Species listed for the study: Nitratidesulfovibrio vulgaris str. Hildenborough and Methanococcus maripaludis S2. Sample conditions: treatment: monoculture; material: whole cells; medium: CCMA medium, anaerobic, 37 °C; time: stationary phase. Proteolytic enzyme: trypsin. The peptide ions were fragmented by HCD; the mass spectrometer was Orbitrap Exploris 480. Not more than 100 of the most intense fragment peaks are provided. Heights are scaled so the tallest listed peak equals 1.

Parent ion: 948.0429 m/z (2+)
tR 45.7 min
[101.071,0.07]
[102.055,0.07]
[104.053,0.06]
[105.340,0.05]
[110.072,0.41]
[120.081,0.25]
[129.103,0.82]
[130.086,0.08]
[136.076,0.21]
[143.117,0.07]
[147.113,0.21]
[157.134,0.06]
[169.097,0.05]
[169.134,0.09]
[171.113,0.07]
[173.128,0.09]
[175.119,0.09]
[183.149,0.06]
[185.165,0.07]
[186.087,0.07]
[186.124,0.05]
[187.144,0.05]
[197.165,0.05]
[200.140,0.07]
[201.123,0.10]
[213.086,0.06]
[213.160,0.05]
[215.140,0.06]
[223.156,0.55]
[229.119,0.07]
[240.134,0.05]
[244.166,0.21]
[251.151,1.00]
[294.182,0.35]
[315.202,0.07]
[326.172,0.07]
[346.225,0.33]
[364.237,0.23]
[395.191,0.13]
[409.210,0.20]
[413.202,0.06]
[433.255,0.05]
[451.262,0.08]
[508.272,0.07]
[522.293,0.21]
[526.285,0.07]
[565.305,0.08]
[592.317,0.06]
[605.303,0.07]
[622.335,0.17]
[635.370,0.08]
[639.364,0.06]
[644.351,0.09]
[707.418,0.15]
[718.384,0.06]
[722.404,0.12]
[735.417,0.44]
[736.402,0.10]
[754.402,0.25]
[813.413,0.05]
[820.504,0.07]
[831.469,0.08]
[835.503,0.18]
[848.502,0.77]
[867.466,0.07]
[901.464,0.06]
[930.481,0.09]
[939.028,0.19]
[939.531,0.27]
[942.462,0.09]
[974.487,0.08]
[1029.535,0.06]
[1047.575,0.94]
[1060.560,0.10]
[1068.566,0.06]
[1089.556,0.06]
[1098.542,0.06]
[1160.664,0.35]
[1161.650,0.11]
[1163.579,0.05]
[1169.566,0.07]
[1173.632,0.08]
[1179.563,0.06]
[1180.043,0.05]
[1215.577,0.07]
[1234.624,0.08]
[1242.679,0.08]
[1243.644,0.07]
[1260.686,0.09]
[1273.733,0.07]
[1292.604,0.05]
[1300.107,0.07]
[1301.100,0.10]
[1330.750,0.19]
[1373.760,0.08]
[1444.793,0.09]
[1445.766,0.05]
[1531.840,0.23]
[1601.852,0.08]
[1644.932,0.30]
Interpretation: HLLSNGIIPDLSILDFK (confidence 99%)
Mods: none
Molecular formula: C88H143N21O25
Precursor error: +7.8 ppm
Matched intensity: 73%
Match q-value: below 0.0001
Taxon: Methanococcus maripaludis
Observed mass: 1894.071 Da
Order not fixed by the main ion series: H1-L2, P9-D10
Assigned peaks: 110.072 imm. H, 120.081 imm. F, 129.103 y1-H2O, 130.086 y1-NH3, 143.117 internal-GI-CO, 147.113 y1, 171.113 internal-GI, 173.128 internal-LS-CO, 201.123 internal-LS, 213.086 internal-PD, 223.156 a2, 229.119 internal-DL, 251.151 b2, 294.182 y2, 326.172 internal-IPD, 346.225 b3-H2O, 364.237 b3, 409.210 y3, 413.202 internal-PDLS, 433.255 b4-H2O, 451.262 b4, 522.293 y4, 526.285 internal-PDLSI, 565.305 b5, 605.303 b6-NH3, 622.335 b6, 635.370 y5, 707.418 a7, 718.384 b7-NH3, 722.404 y6, 735.417 b7, 820.504 a8, 831.469 b8-NH3, 835.503 y7, 848.502 b8, 939.028 parent-H2O^2, 939.531 parent-NH3^2, 1047.575 y9, 1060.560 b10, 1160.664 y10, 1242.679 b12-H2O, 1243.644 b12-NH3, 1260.686 b12, 1273.733 y11, 1330.750 y12, 1373.760 b13, 1444.793 y13, 1531.840 y14, 1644.932 y15